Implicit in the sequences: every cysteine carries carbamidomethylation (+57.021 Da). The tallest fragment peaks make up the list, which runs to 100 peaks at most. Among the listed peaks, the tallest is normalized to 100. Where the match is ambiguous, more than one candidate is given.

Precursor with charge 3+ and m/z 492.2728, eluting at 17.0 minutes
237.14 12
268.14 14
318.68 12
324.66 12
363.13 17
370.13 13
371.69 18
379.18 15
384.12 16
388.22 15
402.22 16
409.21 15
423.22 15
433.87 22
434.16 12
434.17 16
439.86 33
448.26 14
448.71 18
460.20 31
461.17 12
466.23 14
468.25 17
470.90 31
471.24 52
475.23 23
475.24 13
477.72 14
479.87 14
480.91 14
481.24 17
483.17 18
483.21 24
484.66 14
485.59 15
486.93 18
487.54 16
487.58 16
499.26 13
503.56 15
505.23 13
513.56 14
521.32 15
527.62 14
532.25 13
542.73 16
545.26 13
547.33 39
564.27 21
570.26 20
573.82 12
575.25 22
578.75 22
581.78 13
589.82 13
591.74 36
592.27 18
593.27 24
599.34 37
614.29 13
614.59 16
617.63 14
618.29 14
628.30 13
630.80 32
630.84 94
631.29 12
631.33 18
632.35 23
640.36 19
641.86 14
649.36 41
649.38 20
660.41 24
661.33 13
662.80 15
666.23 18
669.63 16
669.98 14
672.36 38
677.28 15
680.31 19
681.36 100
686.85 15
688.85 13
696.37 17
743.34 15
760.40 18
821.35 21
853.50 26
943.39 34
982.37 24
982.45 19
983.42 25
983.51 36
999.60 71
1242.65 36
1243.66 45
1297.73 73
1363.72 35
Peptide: ITNM[+15.9949]PNKLGTNKK - very strong, 99%
Modified residues: oxidation on M4; Chemical formula: C62H111N19O20S; Mass error: -0.5 ppm; Explained intensity: 22%; Observed mass: 1473.797 Da; Order not fixed by the main ion series: P5-K7, G9-K13
Fragment annotation: y12 2+ = 681.36, y11 2+ = 630.84, y12-CH4SO = 1297.73, y9 = 999.60, y11-NH3 = 1243.66, y5 = 547.33, y12-H2O 2+ = 672.36, y6 = 660.41, y10 2+ = 573.82

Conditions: The sample was prepared from Chryseobacterium nematophagum. Experimental condition: material: culture supernatant (secreted proteins); genotype: wild type; time: overnight culture; extract: TCA precipitation. Proteolysis was carried out with trypsin. Spectrometer: timsTOF HT.